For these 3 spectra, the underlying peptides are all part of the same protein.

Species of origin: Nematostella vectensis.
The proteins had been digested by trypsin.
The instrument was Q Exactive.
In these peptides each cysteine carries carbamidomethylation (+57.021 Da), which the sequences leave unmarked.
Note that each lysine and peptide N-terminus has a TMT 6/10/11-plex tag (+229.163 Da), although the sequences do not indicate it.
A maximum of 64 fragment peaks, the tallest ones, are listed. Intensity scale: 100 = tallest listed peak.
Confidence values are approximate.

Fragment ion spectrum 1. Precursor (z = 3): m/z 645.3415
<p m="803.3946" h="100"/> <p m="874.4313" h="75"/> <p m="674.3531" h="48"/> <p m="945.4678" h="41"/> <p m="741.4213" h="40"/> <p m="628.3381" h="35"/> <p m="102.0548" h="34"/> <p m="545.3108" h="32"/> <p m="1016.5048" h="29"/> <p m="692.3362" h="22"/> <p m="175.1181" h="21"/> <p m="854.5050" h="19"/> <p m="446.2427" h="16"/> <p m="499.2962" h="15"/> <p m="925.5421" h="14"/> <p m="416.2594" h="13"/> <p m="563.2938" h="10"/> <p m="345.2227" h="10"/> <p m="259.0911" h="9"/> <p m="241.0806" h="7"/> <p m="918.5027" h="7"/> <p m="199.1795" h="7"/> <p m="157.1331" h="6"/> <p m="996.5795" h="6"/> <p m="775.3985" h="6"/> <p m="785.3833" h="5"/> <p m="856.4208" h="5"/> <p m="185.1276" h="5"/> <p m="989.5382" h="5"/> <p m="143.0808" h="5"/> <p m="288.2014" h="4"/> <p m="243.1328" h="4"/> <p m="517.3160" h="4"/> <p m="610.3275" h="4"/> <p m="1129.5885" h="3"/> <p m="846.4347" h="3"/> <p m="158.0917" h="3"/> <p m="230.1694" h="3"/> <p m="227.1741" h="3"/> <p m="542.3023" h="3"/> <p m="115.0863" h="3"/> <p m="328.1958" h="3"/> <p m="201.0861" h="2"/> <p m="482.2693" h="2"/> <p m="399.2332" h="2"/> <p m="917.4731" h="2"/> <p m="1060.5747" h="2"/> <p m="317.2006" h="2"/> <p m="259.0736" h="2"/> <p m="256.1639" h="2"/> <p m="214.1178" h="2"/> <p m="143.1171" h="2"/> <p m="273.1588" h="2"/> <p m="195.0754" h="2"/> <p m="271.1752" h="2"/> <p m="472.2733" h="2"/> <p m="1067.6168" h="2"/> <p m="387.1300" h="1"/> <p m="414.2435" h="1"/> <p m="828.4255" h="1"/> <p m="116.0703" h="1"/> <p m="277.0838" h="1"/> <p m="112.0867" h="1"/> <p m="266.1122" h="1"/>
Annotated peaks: 175.12: y1, 288.20: y2, 345.22: y3, 416.26: y4, 563.29: y5, 692.34: y6, 918.50: y8, 989.54: y9, 1060.57: y10, 317.20: b1, 446.24: b2, 545.31: b3, 674.35: b4, 803.39: b5, 874.43: b6, 945.47: b7, 1016.50: b8, 1129.59: b9, 158.09: y1-NH3, 271.18: y2-NH3, 328.20: y3-NH3, 399.23: y4-NH3, 499.30: y5-CH4SO, 628.34: y6-CH4SO, 741.42: y7-CH4SO, 854.51: y8-CH4SO, 925.54: y9-CH4SO, 996.58: y10-CH4SO, 1067.62: y11-CH4SO, 785.38: b5-H2O, 856.42: b6-H2O, 517.32: a3, 775.40: a5, 846.43: a6, 917.47: a7, 115.09: internal-AA-CO, 143.08: internal-AA, 157.13: internal-AL-CO, 185.13: internal-AL, 199.18: internal-LL-CO, 201.09: internal-EA, 214.12: internal-AAA, 227.17: internal-LL, 241.08: internal-EE-H2O, 243.13: internal-LE, 256.16: internal-AAL, 259.07: internal-EM(ox)-H2O, 259.09: internal-EE, 277.08: internal-EM(ox), 102.05: E immonium, 112.09: R-NH3 immonium, 230.17: tag ion
ID: SEVEEAAALLEM(ox)AGIR
Certainty: high, 99%

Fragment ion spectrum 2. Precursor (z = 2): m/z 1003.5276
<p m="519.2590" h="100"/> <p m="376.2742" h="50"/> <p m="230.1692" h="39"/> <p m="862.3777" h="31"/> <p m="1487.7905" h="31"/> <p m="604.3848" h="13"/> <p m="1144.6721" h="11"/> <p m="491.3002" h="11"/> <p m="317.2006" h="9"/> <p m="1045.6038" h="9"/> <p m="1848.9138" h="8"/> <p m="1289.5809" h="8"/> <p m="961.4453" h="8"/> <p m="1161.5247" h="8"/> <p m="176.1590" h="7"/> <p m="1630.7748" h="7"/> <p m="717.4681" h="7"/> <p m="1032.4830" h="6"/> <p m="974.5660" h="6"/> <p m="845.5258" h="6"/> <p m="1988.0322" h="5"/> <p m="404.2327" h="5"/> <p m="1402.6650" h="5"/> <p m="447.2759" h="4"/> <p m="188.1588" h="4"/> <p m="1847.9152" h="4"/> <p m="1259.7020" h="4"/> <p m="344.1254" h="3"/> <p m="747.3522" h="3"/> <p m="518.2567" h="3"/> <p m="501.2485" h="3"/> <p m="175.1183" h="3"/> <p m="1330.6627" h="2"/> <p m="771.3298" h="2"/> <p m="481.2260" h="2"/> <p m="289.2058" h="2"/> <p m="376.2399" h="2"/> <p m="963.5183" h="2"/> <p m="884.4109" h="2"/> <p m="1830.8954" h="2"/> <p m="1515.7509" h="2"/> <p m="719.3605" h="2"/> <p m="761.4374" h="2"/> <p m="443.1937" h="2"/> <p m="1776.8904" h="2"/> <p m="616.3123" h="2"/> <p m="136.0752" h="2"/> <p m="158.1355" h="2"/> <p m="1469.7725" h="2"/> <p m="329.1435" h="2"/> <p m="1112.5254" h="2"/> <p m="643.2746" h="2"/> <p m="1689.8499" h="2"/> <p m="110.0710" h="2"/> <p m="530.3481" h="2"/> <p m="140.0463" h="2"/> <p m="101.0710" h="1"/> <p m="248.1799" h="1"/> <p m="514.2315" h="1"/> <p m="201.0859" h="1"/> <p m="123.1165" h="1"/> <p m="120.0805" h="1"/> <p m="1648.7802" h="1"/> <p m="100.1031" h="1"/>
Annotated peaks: 376.27: y1, 491.30: y2, 604.38: y3, 717.47: y4, 845.53: y5, 974.57: y6, 1045.60: y7, 1144.67: y8, 1259.70: y9, 1487.79: y11, 1689.85: y13, 317.20: b1, 404.23: b2, 519.26: b3, 616.31: b4, 747.35: b5, 862.38: b6, 961.45: b7, 1032.48: b8, 1161.52: b9, 1289.58: b10, 1402.67: b11, 1515.75: b12, 1630.77: b13, 1469.77: y11-H2O, 501.25: b3-H2O, 289.21: a1, 376.24: a2, 719.36: a5, 201.09: internal-AE, 329.14: internal-AEQ, 344.13: internal-DPM, 443.19: internal-PMDV, 514.23: internal-PMDVA, 643.27: internal-PMDVAE, 101.07: Q immonium, 230.17: tag ion
ID: SSDPMDVAEQILDK
Certainty: high, 99%

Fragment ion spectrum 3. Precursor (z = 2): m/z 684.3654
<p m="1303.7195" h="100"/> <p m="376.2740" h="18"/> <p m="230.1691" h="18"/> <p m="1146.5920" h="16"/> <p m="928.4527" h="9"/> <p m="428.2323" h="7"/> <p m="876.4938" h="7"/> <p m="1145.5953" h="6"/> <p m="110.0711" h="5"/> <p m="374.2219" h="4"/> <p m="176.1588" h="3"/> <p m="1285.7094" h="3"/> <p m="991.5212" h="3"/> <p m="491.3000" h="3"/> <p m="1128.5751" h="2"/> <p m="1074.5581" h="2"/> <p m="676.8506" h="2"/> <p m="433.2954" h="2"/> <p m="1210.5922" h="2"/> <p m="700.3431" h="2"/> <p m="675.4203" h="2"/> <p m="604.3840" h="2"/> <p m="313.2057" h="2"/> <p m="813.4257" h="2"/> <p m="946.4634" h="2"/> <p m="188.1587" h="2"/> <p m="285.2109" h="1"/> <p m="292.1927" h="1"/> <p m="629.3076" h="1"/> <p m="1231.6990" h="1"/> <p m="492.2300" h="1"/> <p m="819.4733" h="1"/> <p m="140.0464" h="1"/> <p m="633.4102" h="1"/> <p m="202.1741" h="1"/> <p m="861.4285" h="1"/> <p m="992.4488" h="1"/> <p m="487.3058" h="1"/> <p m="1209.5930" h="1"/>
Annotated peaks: 376.27: y1, 491.30: y2, 604.38: y3, 675.42: y4, 819.47: y6, 876.49: y7, 991.52: y8, 492.23: b2, 992.45: b8, 428.23: b2-CH4SO, 629.31: b5-CH4SO, 700.34: b6-CH4SO, 813.43: b7-CH4SO, 928.45: b8-CH4SO, 230.17: tag ion
ID: M(ox)DGGSALDK
Certainty: high, 99%

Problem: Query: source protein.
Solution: VWFA domain-containing protein (NEMVEDRAFT_v1g207953, A7S7E3).